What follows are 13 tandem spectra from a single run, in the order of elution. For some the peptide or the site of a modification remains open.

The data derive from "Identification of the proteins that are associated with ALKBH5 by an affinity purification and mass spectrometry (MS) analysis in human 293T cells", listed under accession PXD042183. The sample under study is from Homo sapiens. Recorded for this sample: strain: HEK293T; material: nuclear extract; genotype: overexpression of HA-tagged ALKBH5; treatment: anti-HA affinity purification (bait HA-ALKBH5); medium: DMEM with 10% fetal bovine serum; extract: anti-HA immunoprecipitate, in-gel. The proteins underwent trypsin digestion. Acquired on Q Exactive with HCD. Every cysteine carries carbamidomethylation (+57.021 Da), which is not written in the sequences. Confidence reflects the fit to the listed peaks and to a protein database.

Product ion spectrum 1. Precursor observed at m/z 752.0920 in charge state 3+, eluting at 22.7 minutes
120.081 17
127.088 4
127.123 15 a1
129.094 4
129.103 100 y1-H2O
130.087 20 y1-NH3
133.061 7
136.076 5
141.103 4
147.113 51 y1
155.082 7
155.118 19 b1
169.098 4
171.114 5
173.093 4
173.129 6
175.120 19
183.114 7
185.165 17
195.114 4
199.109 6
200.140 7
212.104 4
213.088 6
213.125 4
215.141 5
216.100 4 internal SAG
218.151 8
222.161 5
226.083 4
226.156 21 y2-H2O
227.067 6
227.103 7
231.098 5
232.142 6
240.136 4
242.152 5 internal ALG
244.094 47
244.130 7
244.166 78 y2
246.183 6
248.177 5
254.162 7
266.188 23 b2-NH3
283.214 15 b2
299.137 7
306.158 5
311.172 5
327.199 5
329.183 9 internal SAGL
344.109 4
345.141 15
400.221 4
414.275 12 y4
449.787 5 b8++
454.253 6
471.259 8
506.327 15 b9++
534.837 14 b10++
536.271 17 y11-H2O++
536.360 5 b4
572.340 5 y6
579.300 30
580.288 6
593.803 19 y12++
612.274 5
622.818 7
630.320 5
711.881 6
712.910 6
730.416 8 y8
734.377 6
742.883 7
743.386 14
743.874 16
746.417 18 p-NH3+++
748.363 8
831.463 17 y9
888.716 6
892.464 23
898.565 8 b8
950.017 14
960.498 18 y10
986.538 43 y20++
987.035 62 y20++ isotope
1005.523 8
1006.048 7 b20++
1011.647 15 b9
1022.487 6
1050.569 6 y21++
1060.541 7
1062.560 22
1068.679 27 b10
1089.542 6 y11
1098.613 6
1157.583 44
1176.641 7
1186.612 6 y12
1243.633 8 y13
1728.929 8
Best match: (+26)-KKPRPPPALGPEETSASAGLPK, 65%
Observed mass: 2253.254 Da

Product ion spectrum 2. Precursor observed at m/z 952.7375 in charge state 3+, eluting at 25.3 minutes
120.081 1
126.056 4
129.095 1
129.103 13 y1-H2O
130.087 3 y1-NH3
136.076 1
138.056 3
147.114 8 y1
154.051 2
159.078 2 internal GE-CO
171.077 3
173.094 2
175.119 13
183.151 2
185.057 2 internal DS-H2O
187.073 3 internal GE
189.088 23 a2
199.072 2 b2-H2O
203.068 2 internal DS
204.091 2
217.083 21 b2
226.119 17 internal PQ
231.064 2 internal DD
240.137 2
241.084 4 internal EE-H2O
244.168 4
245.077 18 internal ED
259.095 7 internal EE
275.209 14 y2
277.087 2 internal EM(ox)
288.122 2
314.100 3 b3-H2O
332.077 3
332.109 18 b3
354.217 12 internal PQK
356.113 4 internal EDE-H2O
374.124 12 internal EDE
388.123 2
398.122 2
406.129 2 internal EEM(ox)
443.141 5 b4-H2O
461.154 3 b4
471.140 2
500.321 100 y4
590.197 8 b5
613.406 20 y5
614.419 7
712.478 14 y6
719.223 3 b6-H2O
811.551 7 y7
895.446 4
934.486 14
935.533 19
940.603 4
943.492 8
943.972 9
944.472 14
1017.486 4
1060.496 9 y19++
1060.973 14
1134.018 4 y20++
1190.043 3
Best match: SEDEEM(ox)SEDEEDDSSGEEVVIPQKK, 90%
Modifications: oxidation on M6; Theoretical neutral mass: 2855.1662 Da; Precursor mass error: +8.6 ppm; Observed mass: 2855.191 Da; Cleavage: one end was not made by the enzyme

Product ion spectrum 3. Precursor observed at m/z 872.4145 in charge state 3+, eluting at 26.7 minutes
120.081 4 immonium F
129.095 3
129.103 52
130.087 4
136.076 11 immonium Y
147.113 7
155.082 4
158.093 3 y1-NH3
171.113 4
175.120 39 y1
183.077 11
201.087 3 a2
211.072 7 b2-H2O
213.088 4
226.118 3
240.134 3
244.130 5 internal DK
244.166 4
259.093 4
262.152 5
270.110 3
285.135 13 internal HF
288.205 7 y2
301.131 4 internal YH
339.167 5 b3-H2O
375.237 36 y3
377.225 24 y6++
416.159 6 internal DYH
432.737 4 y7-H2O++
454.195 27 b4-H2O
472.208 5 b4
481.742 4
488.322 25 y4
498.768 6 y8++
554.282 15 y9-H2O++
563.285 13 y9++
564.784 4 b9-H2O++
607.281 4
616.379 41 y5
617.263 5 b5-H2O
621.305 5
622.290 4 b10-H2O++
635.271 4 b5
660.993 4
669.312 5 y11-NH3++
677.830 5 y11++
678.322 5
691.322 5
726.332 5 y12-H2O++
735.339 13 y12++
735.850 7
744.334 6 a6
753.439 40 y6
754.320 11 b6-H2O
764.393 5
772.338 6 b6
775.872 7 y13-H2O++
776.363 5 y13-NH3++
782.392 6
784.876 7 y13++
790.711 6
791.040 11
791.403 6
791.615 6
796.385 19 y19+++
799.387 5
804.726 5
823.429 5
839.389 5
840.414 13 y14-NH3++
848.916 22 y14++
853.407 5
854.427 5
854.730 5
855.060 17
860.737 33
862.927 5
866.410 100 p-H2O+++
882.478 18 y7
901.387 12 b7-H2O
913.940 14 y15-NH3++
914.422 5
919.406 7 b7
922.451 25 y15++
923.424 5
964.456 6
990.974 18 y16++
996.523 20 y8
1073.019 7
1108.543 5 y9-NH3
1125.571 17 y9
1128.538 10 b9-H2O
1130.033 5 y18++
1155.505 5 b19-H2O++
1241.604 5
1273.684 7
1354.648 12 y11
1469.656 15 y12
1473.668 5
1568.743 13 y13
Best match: (ac)-ADKDYHFKVDNDENEHQLSLR, 90%
Modifications: acetylation on the N-terminus; Theoretical neutral mass: 2614.2048 Da; Precursor mass error: +6.4 ppm; Observed mass: 2614.222 Da

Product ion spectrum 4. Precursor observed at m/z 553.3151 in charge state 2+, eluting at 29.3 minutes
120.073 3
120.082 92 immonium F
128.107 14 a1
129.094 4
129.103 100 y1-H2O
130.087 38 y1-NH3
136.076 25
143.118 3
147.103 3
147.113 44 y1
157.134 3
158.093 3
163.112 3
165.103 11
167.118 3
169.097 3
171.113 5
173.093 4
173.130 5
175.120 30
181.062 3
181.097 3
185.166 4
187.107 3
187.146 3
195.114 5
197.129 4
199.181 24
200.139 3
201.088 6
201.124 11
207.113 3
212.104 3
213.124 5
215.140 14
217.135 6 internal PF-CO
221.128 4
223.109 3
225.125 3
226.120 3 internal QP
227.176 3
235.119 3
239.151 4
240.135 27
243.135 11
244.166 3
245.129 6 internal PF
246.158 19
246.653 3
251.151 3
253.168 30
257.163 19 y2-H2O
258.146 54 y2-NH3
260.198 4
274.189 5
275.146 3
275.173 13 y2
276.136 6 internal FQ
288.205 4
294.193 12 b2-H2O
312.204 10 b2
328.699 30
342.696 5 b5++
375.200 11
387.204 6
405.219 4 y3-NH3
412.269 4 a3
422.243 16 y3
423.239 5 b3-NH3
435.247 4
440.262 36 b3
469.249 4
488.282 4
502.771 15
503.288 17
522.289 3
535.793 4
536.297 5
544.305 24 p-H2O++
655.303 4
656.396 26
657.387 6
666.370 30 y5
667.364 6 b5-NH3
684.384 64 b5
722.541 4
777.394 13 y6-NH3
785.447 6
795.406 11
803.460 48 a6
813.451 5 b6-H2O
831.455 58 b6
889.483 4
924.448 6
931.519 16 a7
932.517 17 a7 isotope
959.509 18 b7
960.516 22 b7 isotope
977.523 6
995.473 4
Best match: (ac)-LRQPFFQK, 85%
Modifications: acetylation on the N-terminus; Theoretical neutral mass: 1104.6080 Da; Precursor mass error: +6.9 ppm; Observed mass: 1104.616 Da

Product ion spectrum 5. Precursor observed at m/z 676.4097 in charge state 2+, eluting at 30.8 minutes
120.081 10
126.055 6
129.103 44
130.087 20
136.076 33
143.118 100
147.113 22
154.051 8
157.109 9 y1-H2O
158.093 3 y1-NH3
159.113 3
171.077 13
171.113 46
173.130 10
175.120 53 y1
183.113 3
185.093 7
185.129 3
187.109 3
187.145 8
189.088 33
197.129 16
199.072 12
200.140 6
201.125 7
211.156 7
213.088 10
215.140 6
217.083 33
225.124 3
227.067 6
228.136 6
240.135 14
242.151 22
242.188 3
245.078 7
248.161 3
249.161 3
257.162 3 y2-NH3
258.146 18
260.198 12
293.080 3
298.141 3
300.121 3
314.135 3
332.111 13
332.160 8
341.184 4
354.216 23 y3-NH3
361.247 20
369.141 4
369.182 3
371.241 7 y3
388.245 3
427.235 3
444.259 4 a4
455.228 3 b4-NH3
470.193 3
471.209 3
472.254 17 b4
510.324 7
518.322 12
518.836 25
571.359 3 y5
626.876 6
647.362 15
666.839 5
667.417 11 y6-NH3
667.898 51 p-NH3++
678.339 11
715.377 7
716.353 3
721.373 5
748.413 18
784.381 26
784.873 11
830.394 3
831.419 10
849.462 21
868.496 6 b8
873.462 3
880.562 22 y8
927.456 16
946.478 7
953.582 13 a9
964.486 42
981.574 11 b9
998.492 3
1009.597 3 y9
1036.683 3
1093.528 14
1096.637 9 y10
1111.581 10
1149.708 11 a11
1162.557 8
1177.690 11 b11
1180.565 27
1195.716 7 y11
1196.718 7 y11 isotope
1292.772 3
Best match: RVSEPVLSLPVR, 99%
Modifications: none; Theoretical neutral mass: 1350.7983 Da; Precursor mass error: +4.8 ppm; Observed mass: 1350.805 Da; Cleavage: one end was not made by the enzyme

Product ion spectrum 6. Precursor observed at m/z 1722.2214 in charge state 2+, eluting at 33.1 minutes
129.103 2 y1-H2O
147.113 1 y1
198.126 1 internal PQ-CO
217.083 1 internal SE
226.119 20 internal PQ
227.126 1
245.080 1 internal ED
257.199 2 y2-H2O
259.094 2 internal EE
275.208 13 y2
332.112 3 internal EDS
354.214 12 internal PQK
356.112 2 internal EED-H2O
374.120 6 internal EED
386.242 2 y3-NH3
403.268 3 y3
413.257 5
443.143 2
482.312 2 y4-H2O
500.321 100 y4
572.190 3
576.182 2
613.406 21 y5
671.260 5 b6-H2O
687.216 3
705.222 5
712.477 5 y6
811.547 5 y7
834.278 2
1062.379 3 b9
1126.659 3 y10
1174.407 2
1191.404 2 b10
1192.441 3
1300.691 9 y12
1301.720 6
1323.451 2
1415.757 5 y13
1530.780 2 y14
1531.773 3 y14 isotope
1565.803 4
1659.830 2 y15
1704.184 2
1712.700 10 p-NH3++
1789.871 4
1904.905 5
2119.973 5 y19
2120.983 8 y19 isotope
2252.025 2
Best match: EVEEDSEDEEMSEDEEDDSSGEEVVIPQKK at M+2, 99%
Modifications: none; Theoretical neutral mass: 3440.3944 Da; Observed mass: 3442.428 Da (M+2 peak)

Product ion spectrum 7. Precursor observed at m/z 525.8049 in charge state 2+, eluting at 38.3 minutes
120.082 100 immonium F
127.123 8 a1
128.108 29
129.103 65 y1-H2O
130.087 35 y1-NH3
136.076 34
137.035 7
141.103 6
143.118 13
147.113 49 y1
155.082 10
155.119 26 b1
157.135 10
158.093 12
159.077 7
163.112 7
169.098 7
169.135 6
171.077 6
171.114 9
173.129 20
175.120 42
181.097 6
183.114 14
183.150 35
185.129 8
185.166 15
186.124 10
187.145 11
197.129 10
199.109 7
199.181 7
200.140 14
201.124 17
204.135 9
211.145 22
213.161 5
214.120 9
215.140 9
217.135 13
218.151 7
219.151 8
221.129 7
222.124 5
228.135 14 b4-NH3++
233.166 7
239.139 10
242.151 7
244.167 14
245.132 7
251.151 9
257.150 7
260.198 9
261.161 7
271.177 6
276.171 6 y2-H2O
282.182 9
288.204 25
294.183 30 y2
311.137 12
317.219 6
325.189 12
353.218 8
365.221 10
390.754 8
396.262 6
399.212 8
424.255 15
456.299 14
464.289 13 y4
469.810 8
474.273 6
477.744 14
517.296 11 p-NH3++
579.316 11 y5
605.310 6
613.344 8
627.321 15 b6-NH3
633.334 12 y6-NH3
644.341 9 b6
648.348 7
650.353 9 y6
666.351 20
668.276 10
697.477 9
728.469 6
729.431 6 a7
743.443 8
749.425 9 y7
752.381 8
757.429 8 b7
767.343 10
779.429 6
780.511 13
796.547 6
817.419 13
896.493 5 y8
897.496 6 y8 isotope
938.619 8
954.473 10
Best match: (+26)-KFVADGIFK, 90%
Modifications: an acetaldehyde adduct on the N-terminus; Theoretical neutral mass: 1049.5910 Da; Precursor mass error: +4.1 ppm; Observed mass: 1049.595 Da

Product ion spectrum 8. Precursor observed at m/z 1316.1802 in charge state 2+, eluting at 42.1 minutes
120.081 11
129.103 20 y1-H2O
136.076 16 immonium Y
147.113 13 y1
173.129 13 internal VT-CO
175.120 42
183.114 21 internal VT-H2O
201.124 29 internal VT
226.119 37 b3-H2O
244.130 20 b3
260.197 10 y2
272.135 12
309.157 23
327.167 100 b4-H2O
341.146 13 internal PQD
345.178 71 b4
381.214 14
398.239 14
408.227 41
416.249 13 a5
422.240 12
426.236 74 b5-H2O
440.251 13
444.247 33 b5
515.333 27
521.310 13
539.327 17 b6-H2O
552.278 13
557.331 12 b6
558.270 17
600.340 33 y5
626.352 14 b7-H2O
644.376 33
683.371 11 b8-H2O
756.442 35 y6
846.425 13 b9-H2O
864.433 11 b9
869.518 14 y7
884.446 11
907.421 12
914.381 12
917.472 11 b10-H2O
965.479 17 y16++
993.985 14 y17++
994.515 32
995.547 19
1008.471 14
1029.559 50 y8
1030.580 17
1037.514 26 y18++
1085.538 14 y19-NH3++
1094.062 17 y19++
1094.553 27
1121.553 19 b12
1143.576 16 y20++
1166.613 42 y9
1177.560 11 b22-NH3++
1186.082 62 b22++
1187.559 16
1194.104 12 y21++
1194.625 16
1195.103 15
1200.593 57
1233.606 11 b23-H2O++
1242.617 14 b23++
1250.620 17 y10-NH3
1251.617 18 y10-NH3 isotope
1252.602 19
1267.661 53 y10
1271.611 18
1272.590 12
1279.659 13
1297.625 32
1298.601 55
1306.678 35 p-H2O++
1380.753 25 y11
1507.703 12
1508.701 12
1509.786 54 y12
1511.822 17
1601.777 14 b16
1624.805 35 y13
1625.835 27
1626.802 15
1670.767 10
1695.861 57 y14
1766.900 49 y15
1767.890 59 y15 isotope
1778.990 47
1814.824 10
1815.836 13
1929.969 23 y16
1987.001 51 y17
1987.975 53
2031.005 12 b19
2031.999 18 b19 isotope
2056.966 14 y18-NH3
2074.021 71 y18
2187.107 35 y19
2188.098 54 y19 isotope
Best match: GSVTVLSGYAADEITHCIRPQDIK at M+1, 99%
Modifications: only the fixed ones; Theoretical neutral mass: 2629.3170 Da; Observed mass: 2630.346 Da (M+1 peak)

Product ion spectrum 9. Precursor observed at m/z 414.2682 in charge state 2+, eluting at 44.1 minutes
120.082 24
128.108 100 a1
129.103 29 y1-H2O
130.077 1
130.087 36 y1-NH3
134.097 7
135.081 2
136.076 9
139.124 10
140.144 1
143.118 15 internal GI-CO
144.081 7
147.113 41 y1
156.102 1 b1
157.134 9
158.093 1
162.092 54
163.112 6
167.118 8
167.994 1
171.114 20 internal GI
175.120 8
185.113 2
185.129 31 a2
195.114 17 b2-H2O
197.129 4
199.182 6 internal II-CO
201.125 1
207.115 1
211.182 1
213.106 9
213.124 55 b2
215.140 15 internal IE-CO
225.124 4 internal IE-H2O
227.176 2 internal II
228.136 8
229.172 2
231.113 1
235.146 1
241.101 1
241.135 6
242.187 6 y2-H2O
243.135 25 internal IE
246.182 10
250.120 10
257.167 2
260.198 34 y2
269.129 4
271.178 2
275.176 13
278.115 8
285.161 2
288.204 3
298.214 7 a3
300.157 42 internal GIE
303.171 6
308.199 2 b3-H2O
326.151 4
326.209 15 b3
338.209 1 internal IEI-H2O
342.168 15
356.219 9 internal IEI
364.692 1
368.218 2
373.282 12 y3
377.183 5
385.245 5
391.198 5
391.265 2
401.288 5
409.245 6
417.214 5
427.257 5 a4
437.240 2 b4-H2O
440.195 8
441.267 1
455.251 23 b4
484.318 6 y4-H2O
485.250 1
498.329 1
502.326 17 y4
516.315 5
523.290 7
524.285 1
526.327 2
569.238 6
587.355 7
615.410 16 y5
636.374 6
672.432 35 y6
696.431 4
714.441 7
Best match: (ac)-IGIEIIK, 85%
Modifications: acetylation on the N-terminus; Theoretical neutral mass: 826.5164 Da; Precursor mass error: +6.6 ppm; Observed mass: 826.522 Da

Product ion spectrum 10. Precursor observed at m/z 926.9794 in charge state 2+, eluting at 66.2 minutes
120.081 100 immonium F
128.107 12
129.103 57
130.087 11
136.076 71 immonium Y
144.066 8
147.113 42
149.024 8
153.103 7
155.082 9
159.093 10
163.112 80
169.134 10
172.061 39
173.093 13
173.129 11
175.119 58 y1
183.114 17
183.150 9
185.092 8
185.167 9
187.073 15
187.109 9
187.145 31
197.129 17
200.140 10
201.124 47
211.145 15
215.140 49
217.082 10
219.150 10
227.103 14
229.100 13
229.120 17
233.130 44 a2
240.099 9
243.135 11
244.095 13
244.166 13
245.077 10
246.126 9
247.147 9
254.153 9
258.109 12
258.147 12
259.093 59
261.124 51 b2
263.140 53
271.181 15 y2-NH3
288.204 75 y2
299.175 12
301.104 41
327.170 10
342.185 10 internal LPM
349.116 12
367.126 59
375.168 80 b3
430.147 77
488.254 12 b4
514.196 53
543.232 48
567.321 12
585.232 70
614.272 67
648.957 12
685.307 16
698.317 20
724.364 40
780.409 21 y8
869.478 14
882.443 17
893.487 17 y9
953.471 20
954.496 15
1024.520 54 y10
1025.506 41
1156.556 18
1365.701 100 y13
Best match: (+26)-SFNLPMLMLGGGGYTIR, 85%
Modifications: an acetaldehyde adduct on the N-terminus; Theoretical neutral mass: 1851.9375 Da; Precursor mass error: +3.6 ppm; Observed mass: 1851.944 Da

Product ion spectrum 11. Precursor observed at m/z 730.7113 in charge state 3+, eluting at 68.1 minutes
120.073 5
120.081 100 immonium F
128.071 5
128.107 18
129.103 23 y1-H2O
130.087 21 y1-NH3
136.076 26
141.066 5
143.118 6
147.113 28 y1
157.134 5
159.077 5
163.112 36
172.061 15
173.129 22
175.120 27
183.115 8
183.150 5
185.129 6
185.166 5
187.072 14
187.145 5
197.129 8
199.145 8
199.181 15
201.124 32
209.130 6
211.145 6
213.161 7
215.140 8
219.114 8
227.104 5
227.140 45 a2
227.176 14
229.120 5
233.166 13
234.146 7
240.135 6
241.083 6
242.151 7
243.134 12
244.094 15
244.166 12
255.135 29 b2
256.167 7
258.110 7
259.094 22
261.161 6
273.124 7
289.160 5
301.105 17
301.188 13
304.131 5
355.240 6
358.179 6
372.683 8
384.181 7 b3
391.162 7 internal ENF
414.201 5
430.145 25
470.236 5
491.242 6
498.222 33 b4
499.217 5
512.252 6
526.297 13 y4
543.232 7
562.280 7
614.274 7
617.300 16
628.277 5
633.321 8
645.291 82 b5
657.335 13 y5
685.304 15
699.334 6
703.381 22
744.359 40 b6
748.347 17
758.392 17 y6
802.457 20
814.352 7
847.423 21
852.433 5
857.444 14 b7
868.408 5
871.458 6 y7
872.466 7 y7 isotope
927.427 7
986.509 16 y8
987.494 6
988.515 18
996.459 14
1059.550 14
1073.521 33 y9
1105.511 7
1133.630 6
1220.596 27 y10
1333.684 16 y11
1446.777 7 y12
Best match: (+26)-VEENFVILFSDLTMHELK, 90%
Modifications: an acetaldehyde adduct on the N-terminus; Theoretical neutral mass: 2189.1078 Da; Precursor mass error: +1.9 ppm; Observed mass: 2189.112 Da

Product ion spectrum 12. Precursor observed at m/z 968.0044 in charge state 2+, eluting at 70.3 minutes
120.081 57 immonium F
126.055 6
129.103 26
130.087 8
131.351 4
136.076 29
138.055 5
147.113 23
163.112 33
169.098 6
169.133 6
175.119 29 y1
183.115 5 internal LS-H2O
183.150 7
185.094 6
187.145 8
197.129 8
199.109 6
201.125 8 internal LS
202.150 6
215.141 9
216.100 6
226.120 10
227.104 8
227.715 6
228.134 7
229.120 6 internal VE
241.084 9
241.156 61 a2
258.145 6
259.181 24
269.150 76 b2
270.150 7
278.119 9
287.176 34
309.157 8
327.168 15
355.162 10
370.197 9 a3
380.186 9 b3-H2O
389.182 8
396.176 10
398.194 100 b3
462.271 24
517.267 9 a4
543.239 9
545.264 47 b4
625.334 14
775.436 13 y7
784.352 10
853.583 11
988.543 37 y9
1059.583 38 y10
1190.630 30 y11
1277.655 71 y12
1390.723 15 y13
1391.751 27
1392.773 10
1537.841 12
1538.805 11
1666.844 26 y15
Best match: (+26)-ELEFLSMANVELSSLAR, 85%
Modifications: an acetaldehyde adduct on the N-terminus; Theoretical neutral mass: 1933.9819 Da; Precursor mass error: +6.4 ppm; Observed mass: 1933.994 Da

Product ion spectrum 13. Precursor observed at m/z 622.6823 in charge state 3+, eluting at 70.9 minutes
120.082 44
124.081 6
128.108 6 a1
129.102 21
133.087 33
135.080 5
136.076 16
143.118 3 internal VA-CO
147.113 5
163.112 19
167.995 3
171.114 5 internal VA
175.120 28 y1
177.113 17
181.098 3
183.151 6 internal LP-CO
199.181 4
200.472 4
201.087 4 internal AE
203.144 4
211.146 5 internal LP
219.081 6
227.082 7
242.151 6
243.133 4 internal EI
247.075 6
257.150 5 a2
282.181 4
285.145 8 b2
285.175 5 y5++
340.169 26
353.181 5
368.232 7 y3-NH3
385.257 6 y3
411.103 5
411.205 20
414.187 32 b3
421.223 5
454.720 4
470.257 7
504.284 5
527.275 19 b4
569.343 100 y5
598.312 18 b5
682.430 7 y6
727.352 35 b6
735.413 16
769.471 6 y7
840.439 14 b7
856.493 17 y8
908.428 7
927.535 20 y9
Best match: (ac)-LEEIAELVASSLPSPLR, 90%
Modifications: acetylation on the N-terminus; Theoretical neutral mass: 1865.0146 Da; Precursor mass error: +5.6 ppm; Observed mass: 1865.025 Da